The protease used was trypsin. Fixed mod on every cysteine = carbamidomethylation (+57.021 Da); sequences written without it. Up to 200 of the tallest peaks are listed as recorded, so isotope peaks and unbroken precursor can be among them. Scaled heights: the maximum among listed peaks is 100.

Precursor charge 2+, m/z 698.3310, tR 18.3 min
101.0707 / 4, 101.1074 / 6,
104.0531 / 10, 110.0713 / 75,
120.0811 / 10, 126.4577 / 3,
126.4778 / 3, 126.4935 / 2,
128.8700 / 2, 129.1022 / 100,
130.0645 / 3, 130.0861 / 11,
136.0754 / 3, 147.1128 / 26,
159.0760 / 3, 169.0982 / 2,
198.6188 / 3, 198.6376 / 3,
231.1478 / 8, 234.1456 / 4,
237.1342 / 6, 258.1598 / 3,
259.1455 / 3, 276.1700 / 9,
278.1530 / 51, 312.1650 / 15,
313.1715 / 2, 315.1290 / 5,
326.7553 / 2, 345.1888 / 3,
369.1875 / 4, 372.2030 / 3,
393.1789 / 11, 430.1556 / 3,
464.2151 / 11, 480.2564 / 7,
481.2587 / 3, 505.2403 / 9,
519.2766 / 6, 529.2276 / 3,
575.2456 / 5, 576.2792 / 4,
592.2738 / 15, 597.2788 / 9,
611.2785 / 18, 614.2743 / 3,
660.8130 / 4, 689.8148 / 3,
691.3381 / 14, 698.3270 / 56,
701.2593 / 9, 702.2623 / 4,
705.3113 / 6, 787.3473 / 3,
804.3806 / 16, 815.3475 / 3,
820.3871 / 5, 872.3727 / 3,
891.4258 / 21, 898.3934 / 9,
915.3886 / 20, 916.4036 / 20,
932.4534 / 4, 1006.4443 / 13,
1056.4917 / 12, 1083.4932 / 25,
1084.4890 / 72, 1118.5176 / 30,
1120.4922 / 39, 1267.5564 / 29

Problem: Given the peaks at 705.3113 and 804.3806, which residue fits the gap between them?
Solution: Gap 99.0693: valine (V), residue mass 99.0684.

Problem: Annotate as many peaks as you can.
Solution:
ion	m/z
immonium Q	101.0707
a1	101.1074
immonium M	104.0531
immonium F	120.0811
y1-H2O	129.1022
y1-NH3	130.0861
y1	147.1128
b2-H2O	258.1598
b2-NH3	259.1455
b2	276.1700
y2	278.1530
int QAD	315.1290
b3-H2O	372.2030
y3	393.1789
int NDAE	430.1556
y4	464.2151
b4	505.2403
y5-NH3	575.2456
b5	576.2792
y5	592.2738
precursor-NH3 2+	689.8148
y6	691.3381
precursor 2+	698.3270
b6	705.3113
b7-NH3	787.3473
b7	804.3806
y7	820.3871
y8	891.4258
b8	932.4534
y9	1006.4443
b10	1118.5176
y10	1120.4922
y11	1267.5564

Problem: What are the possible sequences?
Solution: KFNDAEVQADMK (prob. 99%)

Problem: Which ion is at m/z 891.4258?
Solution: The peak at m/z 891.4258 is the ion y8, which here means the last 8 residues (AEVQADMK), charge 1+.

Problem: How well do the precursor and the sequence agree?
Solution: theoretical_mz=698.3323; error=-1.8 ppm.

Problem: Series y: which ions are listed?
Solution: y1, y2, y3, y4, y5, y6, y7, y8, y9, y10 and y11.

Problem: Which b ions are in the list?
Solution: b2, b4, b5, b6, b7, b8 and b10.